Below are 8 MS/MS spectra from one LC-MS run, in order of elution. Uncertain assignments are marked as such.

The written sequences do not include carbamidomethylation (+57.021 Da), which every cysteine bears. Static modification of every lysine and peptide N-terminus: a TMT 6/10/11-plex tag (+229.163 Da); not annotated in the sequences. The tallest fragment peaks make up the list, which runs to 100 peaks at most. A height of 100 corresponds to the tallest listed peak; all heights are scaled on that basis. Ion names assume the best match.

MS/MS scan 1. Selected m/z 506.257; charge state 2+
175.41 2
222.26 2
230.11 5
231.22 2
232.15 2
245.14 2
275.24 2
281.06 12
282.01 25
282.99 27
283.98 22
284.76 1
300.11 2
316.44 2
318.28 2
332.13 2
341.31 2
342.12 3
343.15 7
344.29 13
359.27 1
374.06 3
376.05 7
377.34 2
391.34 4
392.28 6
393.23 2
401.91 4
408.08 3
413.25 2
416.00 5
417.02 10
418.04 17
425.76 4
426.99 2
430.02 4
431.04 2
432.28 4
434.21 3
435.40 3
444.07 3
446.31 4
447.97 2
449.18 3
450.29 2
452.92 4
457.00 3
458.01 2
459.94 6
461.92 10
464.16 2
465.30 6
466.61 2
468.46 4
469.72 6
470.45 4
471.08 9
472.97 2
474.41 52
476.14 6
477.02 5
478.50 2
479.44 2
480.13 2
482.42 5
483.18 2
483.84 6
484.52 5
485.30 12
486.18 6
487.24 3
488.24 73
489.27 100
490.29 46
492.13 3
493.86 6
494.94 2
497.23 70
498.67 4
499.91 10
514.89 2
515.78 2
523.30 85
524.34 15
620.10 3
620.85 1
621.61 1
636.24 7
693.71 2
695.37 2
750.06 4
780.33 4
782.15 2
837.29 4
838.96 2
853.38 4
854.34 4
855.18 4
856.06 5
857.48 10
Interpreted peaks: no assignments
Candidate sequences: unknown

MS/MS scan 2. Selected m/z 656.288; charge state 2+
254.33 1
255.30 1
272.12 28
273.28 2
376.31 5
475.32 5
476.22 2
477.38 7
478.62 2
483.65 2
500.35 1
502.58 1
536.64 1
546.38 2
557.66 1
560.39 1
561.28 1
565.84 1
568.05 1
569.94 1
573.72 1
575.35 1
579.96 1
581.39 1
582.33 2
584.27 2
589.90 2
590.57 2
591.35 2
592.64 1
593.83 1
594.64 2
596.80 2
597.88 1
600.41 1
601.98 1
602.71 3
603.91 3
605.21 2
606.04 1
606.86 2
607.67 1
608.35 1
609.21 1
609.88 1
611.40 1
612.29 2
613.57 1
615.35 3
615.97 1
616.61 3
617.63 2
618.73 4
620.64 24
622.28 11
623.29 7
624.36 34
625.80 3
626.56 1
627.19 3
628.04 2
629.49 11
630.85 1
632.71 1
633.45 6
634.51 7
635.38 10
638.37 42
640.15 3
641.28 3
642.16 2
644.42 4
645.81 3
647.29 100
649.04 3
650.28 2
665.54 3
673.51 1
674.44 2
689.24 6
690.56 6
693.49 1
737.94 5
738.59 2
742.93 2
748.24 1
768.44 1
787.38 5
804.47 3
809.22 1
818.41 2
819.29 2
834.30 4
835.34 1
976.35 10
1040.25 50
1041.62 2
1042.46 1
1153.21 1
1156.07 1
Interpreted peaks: no assignments
Candidate sequences: no peptide assigned

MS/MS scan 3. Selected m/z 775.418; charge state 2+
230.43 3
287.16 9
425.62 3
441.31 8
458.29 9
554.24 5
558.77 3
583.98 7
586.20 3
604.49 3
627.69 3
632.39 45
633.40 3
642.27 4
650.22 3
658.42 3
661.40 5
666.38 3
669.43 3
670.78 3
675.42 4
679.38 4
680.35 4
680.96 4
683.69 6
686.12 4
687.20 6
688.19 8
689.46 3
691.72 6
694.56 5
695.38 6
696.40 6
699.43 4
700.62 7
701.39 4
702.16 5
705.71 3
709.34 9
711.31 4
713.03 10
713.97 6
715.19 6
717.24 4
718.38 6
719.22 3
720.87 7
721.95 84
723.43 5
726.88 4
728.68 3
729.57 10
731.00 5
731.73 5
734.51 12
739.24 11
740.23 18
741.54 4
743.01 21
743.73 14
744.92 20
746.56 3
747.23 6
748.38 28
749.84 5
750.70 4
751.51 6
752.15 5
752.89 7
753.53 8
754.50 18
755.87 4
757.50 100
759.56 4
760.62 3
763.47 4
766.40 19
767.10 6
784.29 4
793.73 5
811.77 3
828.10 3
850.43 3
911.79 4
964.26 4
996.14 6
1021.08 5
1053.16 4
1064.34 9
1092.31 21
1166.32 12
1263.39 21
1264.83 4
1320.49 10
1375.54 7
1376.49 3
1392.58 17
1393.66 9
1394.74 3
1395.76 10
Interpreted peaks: no assignments
Candidate sequences: unknown

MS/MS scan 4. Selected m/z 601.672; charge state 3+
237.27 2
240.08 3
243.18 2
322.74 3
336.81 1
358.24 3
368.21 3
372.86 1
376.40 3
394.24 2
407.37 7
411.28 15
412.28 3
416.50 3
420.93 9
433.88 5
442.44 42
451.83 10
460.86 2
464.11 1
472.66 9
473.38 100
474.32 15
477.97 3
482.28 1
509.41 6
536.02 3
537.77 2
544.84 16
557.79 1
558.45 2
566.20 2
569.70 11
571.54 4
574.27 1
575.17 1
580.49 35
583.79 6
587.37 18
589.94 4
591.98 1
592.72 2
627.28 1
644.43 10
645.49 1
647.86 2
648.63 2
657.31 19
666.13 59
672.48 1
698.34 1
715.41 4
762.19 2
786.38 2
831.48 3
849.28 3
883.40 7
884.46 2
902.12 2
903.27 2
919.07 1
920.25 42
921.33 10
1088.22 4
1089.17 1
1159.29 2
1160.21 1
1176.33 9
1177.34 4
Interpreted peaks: no assignments
Candidate sequences: unknown

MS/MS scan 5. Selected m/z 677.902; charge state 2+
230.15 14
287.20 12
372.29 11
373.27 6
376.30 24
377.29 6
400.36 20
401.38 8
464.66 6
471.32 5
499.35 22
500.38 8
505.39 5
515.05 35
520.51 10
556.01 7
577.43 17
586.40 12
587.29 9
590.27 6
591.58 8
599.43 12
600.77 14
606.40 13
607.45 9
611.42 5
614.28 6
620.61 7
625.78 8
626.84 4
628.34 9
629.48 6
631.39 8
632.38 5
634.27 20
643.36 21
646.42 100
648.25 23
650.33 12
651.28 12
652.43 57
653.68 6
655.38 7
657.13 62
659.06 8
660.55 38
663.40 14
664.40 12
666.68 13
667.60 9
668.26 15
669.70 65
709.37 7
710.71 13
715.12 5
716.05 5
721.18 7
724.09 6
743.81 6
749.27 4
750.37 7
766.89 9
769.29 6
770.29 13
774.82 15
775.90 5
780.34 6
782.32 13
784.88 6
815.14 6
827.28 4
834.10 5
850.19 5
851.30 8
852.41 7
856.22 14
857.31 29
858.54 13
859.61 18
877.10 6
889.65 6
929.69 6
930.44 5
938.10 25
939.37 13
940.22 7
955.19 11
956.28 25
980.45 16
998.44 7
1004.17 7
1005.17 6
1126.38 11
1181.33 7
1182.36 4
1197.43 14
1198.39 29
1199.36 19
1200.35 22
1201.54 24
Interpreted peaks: 287.20: b1, 372.29: a2, 376.30: y1, 377.29: y1 M+1, 400.36: b2, 471.32: a3, 499.35: b3, 500.38: b3 M+1, 505.39: y2, 586.40: b4, 606.40: y3
Candidate sequences:
1. GIVSYTEK	85%

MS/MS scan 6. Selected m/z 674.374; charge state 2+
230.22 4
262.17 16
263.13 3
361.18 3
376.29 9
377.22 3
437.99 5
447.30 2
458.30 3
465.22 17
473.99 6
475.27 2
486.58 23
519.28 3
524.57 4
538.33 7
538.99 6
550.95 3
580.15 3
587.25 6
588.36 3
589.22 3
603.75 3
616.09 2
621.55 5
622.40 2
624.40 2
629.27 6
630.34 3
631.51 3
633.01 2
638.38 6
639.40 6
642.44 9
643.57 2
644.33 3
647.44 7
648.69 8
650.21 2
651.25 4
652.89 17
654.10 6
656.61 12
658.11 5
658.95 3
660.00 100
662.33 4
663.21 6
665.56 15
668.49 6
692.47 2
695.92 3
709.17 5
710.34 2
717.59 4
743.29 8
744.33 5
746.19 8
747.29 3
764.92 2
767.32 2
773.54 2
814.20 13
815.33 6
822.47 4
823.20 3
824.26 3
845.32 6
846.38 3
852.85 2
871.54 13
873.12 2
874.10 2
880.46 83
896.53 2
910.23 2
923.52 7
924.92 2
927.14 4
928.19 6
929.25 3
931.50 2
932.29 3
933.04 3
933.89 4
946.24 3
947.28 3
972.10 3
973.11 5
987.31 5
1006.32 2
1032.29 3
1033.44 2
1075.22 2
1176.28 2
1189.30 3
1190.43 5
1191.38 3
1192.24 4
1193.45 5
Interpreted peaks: 361.18: b1, 376.29: y1, 377.22: y1 M+1, 475.27: y2, 638.38: y3, 665.56: precursor-H2O²⁺
Candidate sequences:
1. MYGEYVK	75%

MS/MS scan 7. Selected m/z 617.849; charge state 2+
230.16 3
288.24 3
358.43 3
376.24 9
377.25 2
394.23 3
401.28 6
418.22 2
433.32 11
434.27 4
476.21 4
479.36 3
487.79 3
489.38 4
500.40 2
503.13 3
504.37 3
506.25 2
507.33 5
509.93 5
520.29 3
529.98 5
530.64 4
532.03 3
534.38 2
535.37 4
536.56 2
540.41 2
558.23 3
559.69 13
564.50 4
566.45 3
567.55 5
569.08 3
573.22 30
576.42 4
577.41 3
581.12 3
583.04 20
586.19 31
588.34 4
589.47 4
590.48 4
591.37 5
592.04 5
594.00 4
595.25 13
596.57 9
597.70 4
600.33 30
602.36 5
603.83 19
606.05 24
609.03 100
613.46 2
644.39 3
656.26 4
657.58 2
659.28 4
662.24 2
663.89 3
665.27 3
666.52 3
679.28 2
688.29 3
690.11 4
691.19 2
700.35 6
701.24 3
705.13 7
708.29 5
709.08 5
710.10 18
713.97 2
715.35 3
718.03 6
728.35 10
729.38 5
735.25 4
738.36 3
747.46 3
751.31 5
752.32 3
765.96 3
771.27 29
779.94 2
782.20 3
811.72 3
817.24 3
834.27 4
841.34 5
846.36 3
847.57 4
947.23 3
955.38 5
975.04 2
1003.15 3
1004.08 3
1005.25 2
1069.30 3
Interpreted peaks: no assignments
Candidate sequences: unidentified

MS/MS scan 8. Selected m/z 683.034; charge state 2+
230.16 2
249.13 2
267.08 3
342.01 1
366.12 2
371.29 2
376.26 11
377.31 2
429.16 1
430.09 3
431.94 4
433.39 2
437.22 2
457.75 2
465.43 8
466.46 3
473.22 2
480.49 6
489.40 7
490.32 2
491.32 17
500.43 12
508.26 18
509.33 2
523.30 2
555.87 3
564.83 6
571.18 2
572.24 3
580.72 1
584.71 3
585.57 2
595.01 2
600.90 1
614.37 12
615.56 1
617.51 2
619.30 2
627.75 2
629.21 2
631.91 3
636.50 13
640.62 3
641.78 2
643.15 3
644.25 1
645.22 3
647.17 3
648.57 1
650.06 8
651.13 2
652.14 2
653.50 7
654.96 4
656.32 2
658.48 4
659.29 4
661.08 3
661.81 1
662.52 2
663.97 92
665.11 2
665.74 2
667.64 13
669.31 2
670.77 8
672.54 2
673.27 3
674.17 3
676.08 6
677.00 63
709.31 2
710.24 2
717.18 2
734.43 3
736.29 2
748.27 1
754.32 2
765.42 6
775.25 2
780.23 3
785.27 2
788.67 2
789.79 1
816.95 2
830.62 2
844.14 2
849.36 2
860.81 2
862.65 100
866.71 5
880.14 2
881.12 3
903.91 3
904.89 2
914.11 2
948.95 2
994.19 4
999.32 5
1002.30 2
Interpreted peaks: no assignments
Candidate sequences: no reliable match

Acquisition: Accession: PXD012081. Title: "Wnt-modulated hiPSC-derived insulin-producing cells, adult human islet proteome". The sample was obtained from Homo sapiens. The study tests whether modulating Wnt signalling (WNT3A, WNT4, WNT5A, WNT5B, WNT5A plus WNT5B, or the tankyrase inhibitor G007-LK) helps hiPSC-derived stage 7 insulin-producing cells mature toward adult human islets. Cells from three hiPSC lines at stages S6, S7 day 7, S7 day 14 and Wnt-modulated S7 cells, together with pooled adult human islets, were compared by TMT 11-plex global proteomics. Each LC-MS run is one basic-pH fraction of a multiplexed pool, so each run holds all conditions. Experimental condition: run type: fraction series; material: hiPSC-derived pancreatic endocrine cells and adult pancreatic islets (mixed in TMT pool); extract: basic pH reversed-phase peptide fraction. The digesting enzyme was trypsin. Spectra were acquired by CID fragmentation; the instrument was Orbitrap Fusion. Fragment tolerance: 0.5 m/z.